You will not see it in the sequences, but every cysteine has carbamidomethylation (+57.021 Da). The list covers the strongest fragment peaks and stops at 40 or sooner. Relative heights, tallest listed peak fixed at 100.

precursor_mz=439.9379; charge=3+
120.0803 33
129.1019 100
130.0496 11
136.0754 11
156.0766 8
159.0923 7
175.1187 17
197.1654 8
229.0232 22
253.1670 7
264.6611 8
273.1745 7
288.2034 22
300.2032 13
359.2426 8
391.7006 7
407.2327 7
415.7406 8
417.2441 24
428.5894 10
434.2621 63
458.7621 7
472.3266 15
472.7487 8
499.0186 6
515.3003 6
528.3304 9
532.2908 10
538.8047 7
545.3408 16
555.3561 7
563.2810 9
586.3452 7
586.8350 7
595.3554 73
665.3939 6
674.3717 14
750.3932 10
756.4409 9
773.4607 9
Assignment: KLRFVEKEIR
Est. probability: 0.99
Error: -0.7 ppm
Protein's organism: Homo sapiens
Measured neutral mass: 1316.792 Da
Order not fixed by the main ion series: R3-V5
Fragment assignments:
ion	m/z
F immonium	120.0803
y1	175.1187
y4-NH3^2	264.6611
y4^2	273.1745
y2	288.2034
y3	417.2441
p-NH3^3	434.2621
b4-NH3	528.3304
RFVE internal	532.2908
y8^2	538.8047
y4	545.3408
y9-H2O^2	586.3452
y9-NH3^2	586.8350
y9^2	595.3554
y5	674.3717
b6-NH3	756.4409
b6	773.4607

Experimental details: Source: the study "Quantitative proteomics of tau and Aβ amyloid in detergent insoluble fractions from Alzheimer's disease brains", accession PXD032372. The sample comes from Homo sapiens. Recorded for this sample: material: frontal cortex; clinical group: Alzheimer's disease. The protease here was Lys-N. The fragmentation method was HCD, and the measurements were made on Orbitrap Eclipse.